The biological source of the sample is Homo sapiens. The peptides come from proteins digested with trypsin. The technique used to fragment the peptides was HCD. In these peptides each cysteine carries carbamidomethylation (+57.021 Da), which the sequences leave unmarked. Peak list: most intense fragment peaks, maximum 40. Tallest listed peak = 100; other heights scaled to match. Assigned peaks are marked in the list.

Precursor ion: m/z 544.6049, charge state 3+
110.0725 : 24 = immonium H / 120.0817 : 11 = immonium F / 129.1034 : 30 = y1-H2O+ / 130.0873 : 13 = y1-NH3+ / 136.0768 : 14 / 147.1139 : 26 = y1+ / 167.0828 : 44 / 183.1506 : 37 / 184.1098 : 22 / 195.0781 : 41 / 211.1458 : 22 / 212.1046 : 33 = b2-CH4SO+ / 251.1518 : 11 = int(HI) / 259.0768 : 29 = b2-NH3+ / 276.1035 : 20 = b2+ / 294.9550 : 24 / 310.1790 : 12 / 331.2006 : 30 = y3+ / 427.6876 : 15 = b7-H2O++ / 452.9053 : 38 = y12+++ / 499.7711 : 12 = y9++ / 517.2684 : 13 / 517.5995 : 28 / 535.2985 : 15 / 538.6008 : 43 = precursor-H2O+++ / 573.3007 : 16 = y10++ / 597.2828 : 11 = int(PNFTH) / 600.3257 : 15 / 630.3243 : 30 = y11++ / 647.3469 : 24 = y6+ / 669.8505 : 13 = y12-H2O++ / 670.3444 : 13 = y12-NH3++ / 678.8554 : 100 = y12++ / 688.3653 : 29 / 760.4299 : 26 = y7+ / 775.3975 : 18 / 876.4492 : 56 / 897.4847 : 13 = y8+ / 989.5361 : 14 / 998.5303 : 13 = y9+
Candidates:
1) QM[Oxidation]PNFTHIQTSPSK | high, 99%
Mods: oxidation on M2
Molecular formula: C70H110N20O23S
Theoretical neutral mass: 1630.7773 Da
Share of listed intensity explained: 59%
Order not fixed by the main ion series: Q1-M2, Q9-S11, P12-S13